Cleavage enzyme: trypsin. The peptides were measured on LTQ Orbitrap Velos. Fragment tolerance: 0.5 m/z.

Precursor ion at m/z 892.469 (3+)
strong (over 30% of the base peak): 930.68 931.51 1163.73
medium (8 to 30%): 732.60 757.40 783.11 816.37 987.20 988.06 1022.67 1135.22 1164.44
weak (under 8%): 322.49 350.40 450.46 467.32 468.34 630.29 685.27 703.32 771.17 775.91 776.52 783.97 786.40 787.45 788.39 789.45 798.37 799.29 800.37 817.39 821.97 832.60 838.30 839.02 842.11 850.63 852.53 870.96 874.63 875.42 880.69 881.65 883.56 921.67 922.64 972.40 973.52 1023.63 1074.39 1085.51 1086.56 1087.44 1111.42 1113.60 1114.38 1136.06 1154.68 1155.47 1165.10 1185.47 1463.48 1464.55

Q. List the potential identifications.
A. YWGPQALPVVTPSGHLADTPEVAAAK
Probability: 99%

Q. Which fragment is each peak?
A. 930.68 (y19(2+)) | 1163.73 (y24(2+)) | 757.40 (y23(3+)) | 987.20 (y20(2+) or b19-18(2+)) | 816.37 (b7) | 1135.22 (y23(2+)) | 1022.67 (y21(2+)) | 783.11 (y16(2+)) | 732.60 (y15(2+)) | 786.40 (y8) | 817.39 (b7 13C) | 972.40 (y10) | 703.32 (b6) | 883.56 (y9-18) | 799.29 (b7-17) | 973.52 (y10 13C) | 798.37 (b7-18) | 1086.56 (y22(2+)) | 788.39 (a7) | 1085.51 (y11) | 787.45 (y8 13C) | 800.37 (b7-17 13C)

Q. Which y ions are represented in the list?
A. y8, y10, y11, y15, y16, y19, y21, y22, y23 and y24.

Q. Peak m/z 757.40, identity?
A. Identity of m/z 757.40: y23(3+) - the last 23 residues (PQALPVVTPSGHLADTPEVAAAK), charge 3+.